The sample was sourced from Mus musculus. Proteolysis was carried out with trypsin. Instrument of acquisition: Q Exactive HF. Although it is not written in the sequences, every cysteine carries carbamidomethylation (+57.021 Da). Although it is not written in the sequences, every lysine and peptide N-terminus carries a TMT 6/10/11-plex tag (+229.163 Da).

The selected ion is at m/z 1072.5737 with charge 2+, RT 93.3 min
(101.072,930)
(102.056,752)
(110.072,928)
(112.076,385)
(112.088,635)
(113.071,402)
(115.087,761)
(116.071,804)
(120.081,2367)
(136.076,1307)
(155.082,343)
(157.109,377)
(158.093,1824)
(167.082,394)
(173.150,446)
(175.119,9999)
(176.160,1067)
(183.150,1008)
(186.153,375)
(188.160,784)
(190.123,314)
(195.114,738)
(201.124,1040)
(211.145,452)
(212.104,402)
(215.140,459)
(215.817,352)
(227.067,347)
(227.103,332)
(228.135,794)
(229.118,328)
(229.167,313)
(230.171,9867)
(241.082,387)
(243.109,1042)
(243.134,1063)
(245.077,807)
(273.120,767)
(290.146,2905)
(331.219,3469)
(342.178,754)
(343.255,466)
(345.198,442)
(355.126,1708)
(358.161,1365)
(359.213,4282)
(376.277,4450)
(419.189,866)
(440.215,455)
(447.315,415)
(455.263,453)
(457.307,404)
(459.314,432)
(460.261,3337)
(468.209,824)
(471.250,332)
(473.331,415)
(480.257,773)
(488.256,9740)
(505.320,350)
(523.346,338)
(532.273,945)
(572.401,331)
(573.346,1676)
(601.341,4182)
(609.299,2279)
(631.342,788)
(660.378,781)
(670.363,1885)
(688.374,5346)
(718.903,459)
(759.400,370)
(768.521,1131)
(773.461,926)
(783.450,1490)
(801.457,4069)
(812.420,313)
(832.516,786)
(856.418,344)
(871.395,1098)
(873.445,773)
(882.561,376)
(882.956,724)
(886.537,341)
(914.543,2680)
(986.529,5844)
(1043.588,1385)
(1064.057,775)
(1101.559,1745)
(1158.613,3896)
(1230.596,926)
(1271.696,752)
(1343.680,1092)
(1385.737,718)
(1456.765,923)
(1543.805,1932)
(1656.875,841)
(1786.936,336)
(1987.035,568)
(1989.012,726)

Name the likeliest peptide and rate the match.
{"EEISLLEDLNQVIEN(+0.98)R": "99%"}

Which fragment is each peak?
101.072 = imm(Q), 102.056 = imm(E), 112.088 = imm(R-NH3), 157.109 = y1-H2O, 158.093 = y1-NH3, 175.119 = y1, 201.124 = int IS, 215.140 = int EI-CO, 227.067 = int ED-H2O, 228.135 = int LN, 229.118 = int DL, 230.171 = cleaved tag, 243.109 = int NQ, 243.134 = int EI, 245.077 = int ED, 273.120 = y2-NH3, 290.146 = y2, 331.219 = a1, 342.178 = int NQV, 358.161 = int LED, 359.213 = b1, 419.189 = y3, 455.263 = int LNQV, 460.261 = a2, 488.256 = b2, 532.273 = y4, 573.346 = a3, 601.341 = b3, 631.342 = y5, 660.378 = a4, 670.363 = b4-H2O, 688.374 = b4, 759.400 = y6, 773.461 = a5, 783.450 = b5-H2O, 801.457 = b5, 856.418 = y7-NH3, 873.445 = y7, 914.543 = b6, 986.529 = y8, 1043.588 = b7, 1064.057 = p-NH3++, 1101.559 = y9, 1158.613 = b8, 1230.596 = y10, 1271.696 = b9, 1343.680 = y11, 1385.737 = b10, 1456.765 = y12, 1543.805 = y13, 1656.875 = y14

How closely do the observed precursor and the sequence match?
The theoretical m/z is 1072.5678, which gives an error of +5.5 ppm.

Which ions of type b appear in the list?
b1, b2, b3, b4, b5, b6, b7, b8, b9 and b10.